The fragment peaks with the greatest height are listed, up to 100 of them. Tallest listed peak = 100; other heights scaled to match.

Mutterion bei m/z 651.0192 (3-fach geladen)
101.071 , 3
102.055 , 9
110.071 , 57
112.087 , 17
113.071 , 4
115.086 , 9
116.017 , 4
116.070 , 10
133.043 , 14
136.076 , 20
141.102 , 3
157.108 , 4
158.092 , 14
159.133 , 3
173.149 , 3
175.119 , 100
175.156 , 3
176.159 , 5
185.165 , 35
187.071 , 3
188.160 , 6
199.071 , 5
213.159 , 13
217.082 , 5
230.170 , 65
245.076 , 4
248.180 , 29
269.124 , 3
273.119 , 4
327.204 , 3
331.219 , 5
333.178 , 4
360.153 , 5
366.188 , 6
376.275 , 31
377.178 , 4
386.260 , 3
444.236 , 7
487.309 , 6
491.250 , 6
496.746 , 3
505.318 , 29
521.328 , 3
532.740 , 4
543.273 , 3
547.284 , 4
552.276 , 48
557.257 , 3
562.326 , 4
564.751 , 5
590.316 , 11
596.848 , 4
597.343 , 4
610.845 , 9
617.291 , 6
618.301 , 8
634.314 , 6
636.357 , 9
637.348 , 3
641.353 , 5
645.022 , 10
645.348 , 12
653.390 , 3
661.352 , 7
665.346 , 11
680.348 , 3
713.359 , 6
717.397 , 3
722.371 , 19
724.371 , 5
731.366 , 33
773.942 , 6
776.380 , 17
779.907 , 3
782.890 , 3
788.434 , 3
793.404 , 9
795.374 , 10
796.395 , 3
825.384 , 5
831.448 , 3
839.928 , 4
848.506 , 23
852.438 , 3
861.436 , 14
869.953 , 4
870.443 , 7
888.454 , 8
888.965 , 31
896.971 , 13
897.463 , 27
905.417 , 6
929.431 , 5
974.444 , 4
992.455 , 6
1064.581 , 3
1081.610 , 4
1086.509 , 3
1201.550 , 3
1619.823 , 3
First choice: VIYK(tmt)DSERPSGISDR - 99%
Mods: a TMT 6/10/11-plex tag on K4
Formula: C81[13C]4H140N23[15N]O28
Theoretical neutral mass: 1950.0373 Da
Precursor error: -0.8 ppm
Intensity explained: 53%
Protein match: Ig-like domain-containing protein (A0AAA9SGJ8)
Residues: 46-60
Organism: Bos taurus
Neutral mass: 1950.036 Da
Fragment ions:
175.12	y_1
377.18	y_3
547.28	y_5
634.31	y_6
731.37	y_7
366.19	y_7^2+
444.24	y_8^2+
552.28	y_10^2+
869.95	y_13^2+
213.16	b_2
848.51	b_5
1064.58	b_7
610.85	b_8^2+
831.45	b_13^2+
888.97	b_14^2+
157.11	y_1-18
158.09	y_1-17
273.12	y_2-17
360.15	y_3-17
617.29	y_6-17
713.36	y_7-18
870.44	y_8-17
1086.51	y_10-17
543.27	y_10-18^2+
1201.55	y_11-17
779.91	y_12-17^2+
861.44	y_13-17^2+
185.17	a_2
645.02	precursor-18^3+
645.35	precursor-17^3+
199.07	int SE-18
217.08	int SE
521.33	int YK(tmt)
557.26	int PSGISD
636.36	int YK(tmt)D
102.06	imm. E
112.09	imm. R-17
136.08	imm. Y
230.17	whole tag

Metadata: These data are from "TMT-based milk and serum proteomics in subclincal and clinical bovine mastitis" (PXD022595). Sample origin: Bos taurus. Naturally occurring bovine mastitis was studied by quantifying milk and serum proteome changes in healthy cows, cows with subclinical mastitis and cows with clinical mastitis. Samples from individual cows were TMT sixplex labelled together with a pooled internal standard and analysed by shotgun LC-MS/MS; these runs are the serum sets. Sample conditions: material: serum. Peptides were generated by digestion with trypsin. Acquired on Q Exactive.